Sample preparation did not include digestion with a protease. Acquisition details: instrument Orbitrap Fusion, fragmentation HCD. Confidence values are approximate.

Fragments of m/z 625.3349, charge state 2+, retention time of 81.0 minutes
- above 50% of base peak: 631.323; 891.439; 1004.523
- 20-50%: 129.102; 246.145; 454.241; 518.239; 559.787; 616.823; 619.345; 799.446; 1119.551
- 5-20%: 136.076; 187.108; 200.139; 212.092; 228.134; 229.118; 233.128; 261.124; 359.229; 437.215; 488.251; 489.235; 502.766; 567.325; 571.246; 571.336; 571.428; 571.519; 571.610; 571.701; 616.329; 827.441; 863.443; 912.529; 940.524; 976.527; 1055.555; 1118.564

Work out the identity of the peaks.
  136.076 Y immonium
  228.134 y2-H2O
  229.118 y2-NH3
  233.128 int(PY-CO)
  246.145 y2
  261.124 int(PY)
  359.229 y3
  437.215 b7-H2O++
  454.241 b4-CH4SO
  488.251 int(PYLN)
  489.235 int(DIPY)
  502.766 b8++
  518.239 b4
  559.787 b9++
  567.325 b5-CH4SO
  616.329 parent-H2O++
  616.823 parent-NH3++
  619.345 y5
  631.323 b5
  827.441 b7-CH4SO
  863.443 a7
  891.439 b7
  940.524 b8-CH4SO
  976.527 a8
  1004.523 b8
  1118.564 b9

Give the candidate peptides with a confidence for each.
- RVM[+15.9949]DIPYLNL (high, 99%)

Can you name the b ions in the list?
b4, b5, b7, b8 and b9.

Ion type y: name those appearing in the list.
y2, y3 and y5.

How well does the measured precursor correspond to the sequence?
+1.3 ppm, based on a calculated m/z of 625.3341.